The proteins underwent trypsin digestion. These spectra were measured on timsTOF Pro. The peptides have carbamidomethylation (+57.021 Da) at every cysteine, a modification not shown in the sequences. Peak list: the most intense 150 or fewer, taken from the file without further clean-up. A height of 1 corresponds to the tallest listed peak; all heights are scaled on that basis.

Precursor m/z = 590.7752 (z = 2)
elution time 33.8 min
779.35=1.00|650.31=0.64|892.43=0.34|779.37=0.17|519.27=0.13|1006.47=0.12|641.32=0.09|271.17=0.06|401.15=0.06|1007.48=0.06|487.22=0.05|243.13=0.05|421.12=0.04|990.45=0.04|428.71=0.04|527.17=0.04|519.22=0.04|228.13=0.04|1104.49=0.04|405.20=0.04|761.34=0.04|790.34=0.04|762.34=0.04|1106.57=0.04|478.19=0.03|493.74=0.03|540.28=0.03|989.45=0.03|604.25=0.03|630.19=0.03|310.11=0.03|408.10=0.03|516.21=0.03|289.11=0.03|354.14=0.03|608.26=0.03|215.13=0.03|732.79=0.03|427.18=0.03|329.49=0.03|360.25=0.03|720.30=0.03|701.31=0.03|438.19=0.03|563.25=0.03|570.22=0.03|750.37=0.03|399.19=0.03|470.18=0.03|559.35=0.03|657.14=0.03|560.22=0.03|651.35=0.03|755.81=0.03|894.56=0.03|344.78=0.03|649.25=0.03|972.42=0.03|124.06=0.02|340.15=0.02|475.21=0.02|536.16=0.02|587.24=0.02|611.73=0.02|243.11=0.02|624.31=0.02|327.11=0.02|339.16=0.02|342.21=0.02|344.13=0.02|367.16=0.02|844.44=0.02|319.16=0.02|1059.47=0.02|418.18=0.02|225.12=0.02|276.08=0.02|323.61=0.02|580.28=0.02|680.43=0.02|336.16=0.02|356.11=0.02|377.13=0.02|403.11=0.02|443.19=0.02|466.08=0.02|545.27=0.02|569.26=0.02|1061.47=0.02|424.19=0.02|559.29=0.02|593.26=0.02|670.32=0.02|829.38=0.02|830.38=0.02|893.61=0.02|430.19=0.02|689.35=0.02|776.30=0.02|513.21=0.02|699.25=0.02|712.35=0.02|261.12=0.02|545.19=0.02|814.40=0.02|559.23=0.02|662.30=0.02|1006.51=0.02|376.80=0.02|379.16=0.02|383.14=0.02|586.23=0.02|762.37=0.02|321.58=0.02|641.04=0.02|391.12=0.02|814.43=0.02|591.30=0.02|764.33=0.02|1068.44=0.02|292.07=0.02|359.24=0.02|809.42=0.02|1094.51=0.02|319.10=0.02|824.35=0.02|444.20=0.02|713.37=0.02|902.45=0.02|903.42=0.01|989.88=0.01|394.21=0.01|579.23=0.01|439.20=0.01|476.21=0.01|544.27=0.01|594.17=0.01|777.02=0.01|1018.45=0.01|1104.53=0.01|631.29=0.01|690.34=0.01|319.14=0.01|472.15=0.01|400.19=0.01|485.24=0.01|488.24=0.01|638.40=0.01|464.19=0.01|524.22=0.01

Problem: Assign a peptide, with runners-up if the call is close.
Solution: SSNLEMCAIR
Assignment confidence: 99%
Also possible: none

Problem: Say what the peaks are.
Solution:
ion	m/z
y6	779.35
y5	650.31
y7	892.43
y4	519.27
y8	1006.47
y2-NH3	271.17
y8 M+1	1007.48
int. LE	243.13
int. EMC	421.12
int. NL	228.13
y6-H2O	761.34
y6-H2O M+1	762.34
y8-NH3	989.45
b3	289.11
y3-NH3	342.21
int. LE-H2O	225.12
int. EMC-H2O	403.11
a3	261.12
int. MC	292.07
y3	359.24

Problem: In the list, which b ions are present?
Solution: b3.